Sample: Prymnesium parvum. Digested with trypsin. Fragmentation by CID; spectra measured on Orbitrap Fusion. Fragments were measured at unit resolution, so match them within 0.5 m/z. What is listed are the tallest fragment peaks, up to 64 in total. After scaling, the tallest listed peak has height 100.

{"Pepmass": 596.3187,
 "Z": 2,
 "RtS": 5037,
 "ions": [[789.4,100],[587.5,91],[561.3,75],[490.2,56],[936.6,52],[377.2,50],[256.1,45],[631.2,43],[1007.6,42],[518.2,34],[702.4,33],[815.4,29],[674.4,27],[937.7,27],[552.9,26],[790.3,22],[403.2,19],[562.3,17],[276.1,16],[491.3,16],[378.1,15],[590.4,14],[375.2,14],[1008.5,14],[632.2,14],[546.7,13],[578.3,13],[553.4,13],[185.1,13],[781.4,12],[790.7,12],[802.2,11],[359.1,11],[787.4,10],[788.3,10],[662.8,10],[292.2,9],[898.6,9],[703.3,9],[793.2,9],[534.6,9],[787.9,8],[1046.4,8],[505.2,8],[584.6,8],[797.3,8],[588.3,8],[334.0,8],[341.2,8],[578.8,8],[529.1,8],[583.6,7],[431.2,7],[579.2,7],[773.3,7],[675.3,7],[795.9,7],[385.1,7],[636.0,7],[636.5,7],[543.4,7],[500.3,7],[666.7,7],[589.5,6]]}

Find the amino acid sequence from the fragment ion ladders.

The precursor m/z of 596.3187 at charge 2+ translates to a neutral mass of 1190.623 Da.

With water plus a proton (19.018) as the starting point, the y ladder from the C-terminus reads:
y2 276.1: +257.1 = a gap that fits A + W, or C(+57.02) + P, or E + K/Q, or R + T (order open)
y3 377.2: +101.1 = T
y4 490.2: +113.0 = L/I
y5 561.3: +71.1 = A
y6 674.4: +113.1 = L/I
y7 789.4: +115.0 = D
y8 936.6: +147.2 = F
y9 1007.6: +71.0 = A
Remainder from the last y ion to MH+: 184.0 = a gap that fits A + L/I, or P + S (order open)

b ions in order from the N-terminus, measured from a proton (1.007):
b2 185.1: +184.1 = a gap that fits A + L/I, or P + S (order open)
b3 256.1: +71.0 = A
b4 403.2: +147.1 = F
b5 518.2: +115.0 = D
b6 631.2: +113.0 = L/I
b7 702.4: +71.2 = A
b8 815.4: +113.0 = L/I
From the end of the b ladder to the whole peptide (MH+, less water): 358.2 = a gap that this step does not resolve

Reading, N- to C-terminus: <gap 184.1>AFDLALT<gap 257.1> (unresolved stretches are given as masses). I and L are not distinguished.

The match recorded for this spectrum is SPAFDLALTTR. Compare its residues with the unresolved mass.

- SP: calculated 184.085, observed 184.1
- TR: calculated 257.149, observed 257.1
Its calculated mass is 1190.630 Da, and the precursor gives 1190.623.

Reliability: very high
Peaks accounted for:
mz,ion
185.1,b2
256.1,b3
276.1,y2
375.2,a4
377.2,y3
378.1,y3 13C
385.1,b4-H2O
403.2,b4
490.2,y4
491.3,y4 13C
500.3,b5-H2O
518.2,b5
543.4,y5-H2O
552.9,y10(2+)
561.3,y5
562.3,y5 13C
587.5,prec-H2O(2+)
631.2,b6
632.2,b6 13C
674.4,y6
675.3,y6 13C
702.4,b7
703.3,b7 13C
787.4,a8
789.4,y7
790.3,y7 13C
815.4,b8
936.6,y8
937.7,y8 13C
1007.6,y9
1008.5,y9 13C